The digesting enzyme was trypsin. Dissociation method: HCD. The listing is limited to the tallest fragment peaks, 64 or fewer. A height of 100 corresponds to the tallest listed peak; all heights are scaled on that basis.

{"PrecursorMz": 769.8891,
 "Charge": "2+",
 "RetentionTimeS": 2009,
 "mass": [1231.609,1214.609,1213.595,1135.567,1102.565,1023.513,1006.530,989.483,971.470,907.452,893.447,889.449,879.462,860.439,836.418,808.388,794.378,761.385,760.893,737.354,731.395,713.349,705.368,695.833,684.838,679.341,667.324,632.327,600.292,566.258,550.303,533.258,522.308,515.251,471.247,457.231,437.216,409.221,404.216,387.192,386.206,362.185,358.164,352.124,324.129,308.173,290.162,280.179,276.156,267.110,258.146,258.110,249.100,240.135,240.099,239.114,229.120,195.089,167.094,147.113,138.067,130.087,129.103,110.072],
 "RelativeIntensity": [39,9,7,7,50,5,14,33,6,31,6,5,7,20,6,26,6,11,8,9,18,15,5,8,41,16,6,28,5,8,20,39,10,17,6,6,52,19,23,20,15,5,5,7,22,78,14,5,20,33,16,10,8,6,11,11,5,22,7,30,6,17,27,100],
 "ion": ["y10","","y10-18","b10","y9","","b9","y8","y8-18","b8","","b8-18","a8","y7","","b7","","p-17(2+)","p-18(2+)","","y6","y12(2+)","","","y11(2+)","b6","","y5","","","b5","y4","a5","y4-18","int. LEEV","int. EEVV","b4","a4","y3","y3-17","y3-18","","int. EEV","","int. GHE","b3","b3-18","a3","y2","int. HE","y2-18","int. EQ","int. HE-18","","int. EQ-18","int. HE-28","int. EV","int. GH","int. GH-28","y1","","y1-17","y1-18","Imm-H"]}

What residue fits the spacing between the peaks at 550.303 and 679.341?
The gap equals 129.038 and corresponds to glutamate (E), which has a residue mass of 129.043.

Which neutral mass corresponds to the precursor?
(m/z − 1.00728) × 2 = 1537.764 Da.

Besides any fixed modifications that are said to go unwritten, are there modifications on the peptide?
No modification to report.

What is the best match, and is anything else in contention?
LGHELEEVVEQEK
Chance of being right: 99%
Other possibilities: none in contention

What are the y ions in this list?
y1, y2, y3, y4, y5, y6, y7, y8, y9, y10, y11 and y12.

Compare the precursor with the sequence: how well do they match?
Error +0.8 ppm vs. calculated m/z 769.8885.

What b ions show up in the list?
b3, b4, b5, b6, b7, b8, b9 and b10.